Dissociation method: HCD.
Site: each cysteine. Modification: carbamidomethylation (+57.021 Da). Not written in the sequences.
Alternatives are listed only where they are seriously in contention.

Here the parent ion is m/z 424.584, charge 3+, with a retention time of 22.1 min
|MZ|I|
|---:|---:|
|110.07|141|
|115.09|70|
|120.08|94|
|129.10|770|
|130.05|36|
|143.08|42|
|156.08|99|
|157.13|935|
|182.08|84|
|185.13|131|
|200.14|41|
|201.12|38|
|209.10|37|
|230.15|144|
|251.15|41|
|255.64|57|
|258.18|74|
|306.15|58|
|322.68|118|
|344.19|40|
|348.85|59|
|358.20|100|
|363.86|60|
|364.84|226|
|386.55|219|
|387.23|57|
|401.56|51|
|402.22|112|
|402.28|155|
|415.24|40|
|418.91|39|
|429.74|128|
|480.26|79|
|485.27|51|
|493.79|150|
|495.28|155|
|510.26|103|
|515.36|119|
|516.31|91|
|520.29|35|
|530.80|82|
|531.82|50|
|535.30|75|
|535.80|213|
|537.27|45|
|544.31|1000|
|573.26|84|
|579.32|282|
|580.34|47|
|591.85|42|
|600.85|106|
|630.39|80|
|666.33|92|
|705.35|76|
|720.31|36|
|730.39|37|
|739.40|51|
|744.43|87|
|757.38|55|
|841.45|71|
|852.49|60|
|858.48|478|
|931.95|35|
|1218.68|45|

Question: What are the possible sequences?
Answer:
* AITKNNDLVRK [very high, 99%]

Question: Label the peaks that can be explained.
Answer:
129.10 y1-H2O
157.13 a2
185.13 b2
230.15 internal TK
258.18 y4++
344.19 internal TKN
402.28 y3
418.91 parent-NH3+++
429.74 y7++
485.27 b9++
493.79 y8++
515.36 y4
535.30 y9-H2O++
535.80 y9-NH3++
544.31 y9++
591.85 y10-H2O++
600.85 y10++
630.39 y5
744.43 y6
757.38 b7
841.45 y7-NH3
858.48 y7

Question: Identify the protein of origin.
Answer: Tropomodulin-2 (TMOD2, Q9NZR1), residues 333 to 343 (other genes whose proteins hold it: 1).

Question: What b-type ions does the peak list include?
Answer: b2, b7 and b9.

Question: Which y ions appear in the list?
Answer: y3, y4, y5, y6, y7, y8, y9 and y10.

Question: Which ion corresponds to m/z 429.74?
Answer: Peak m/z 429.74 -> y7++: the last 7 residues (NNDLVRK), charge 2+.